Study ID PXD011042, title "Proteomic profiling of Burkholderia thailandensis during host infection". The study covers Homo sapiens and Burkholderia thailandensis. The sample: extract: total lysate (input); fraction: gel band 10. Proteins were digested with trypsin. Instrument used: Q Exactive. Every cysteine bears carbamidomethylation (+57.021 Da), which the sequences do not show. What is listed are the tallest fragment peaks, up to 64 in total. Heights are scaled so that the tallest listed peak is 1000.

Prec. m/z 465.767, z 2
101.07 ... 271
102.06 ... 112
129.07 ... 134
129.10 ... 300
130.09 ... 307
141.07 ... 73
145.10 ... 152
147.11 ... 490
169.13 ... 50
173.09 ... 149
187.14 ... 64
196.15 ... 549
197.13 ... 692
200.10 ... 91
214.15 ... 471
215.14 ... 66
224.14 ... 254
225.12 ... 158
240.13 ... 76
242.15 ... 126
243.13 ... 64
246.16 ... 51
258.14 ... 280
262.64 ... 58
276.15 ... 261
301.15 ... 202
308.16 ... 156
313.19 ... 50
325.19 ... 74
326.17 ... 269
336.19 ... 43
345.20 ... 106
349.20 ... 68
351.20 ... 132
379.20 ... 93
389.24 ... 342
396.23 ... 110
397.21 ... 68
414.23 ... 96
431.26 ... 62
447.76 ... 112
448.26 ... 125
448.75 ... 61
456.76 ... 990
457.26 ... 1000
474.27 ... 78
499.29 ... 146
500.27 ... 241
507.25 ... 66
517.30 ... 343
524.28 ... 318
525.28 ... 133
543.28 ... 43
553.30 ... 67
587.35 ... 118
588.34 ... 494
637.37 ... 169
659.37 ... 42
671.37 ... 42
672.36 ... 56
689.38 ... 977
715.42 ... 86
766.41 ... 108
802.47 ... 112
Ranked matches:
1) QLTAQLEK: confident
Matched intensity: 81%
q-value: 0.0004
Source protein: H-NS histone family protein (BTH_II2207, Q2T354)
Residues: 6-13
Taxon: Burkholderia thailandensis
Neutral mass: 929.519 Da
Order not fixed by the main ion series: none
Peaks accounted for:
101.07 ... 271 a(1)
102.06 ... 112 immonium E
129.07 ... 134 ?
129.10 ... 300 y(1)-H2O
130.09 ... 307 y(1)-NH3
141.07 ... 73 ?
145.10 ... 152 int. TA-CO
147.11 ... 490 y(1)
169.13 ... 50 ?
173.09 ... 149 int. TA
187.14 ... 64 int. LT-CO
196.15 ... 549 ?
197.13 ... 692 int. LT-H2O
200.10 ... 91 int. AQ
214.15 ... 471 a(2)
215.14 ... 66 int. LT
224.14 ... 254 b(2)-H2O
225.12 ... 158 b(2)-NH3
240.13 ... 76 ?
242.15 ... 126 b(2)
243.13 ... 64 int. LE
246.16 ... 51 ?
258.14 ... 280 y(2)-H2O
262.64 ... 58 ?
276.15 ... 261 y(2)
301.15 ... 202 int. TAQ
308.16 ... 156 ?
313.19 ... 50 int. AQL
325.19 ... 74 b(3)-H2O
326.17 ... 269 b(3)-NH3
336.19 ... 43 y(6)-H2O++
345.20 ... 106 y(6)++
349.20 ... 68 ?
351.20 ... 132 ?
379.20 ... 93 ?
389.24 ... 342 y(3)
396.23 ... 110 b(4)-H2O
397.21 ... 68 b(4)-NH3
414.23 ... 96 b(4)
431.26 ... 62 ?
447.76 ... 112 ?
448.26 ... 125 ?
448.75 ... 61 ?
456.76 ... 990 prec-H2O++
457.26 ... 1000 prec-H2O++ iso1
474.27 ... 78 ?
499.29 ... 146 y(4)-H2O
500.27 ... 241 y(4)-NH3
507.25 ... 66 ?
517.30 ... 343 y(4)
524.28 ... 318 b(5)-H2O
525.28 ... 133 ?
543.28 ... 43 ?
553.30 ... 67 ?
587.35 ... 118 ?
588.34 ... 494 y(5)
637.37 ... 169 b(6)-H2O
659.37 ... 42 ?
671.37 ... 42 y(6)-H2O
672.36 ... 56 y(6)-NH3
689.38 ... 977 y(6)
715.42 ... 86 ?
766.41 ... 108 b(7)-H2O
802.47 ... 112 y(7)